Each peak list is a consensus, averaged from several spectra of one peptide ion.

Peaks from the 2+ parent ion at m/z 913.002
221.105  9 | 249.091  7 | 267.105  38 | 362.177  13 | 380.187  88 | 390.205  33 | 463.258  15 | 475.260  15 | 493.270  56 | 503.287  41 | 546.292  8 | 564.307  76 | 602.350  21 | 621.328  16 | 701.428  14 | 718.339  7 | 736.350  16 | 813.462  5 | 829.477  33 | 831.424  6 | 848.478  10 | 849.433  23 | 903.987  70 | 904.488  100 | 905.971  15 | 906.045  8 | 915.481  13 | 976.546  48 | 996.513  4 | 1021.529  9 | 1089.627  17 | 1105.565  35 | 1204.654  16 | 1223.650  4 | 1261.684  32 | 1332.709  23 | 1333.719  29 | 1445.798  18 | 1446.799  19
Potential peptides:
  EHILAGDIFQVVLSQR	0.99
Molecular formula: C82H133N23O24
Explained intensity: 89%
Order taken from the database: S14-R16
Assigned peaks:
mz,ion
904.488,prec-NH3++
380.187,b3+
564.307,b5+
903.987,prec-H2O++
493.270,b4+
976.546,y8+
503.287,y4+
267.105,b2+
390.205,y3+
829.477,y7+
1261.684,y11+
1333.719,y12+ isotope
849.433,b8+
1332.709,y12+
602.350,y5+
1446.799,y13+ isotope
1445.798,y13+
1089.627,y9+
736.350,b7+
1204.654,y10+
621.328,b6+
475.260,b4-H2O+
701.428,y6+
362.177,b3-H2O+
848.478,y15++
546.292,b5-H2O+
718.339,b7-H2O+
249.091,b2-H2O+
831.424,b8-H2O+
996.513,b9+

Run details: organism=Zea mays. Frag. method: CID.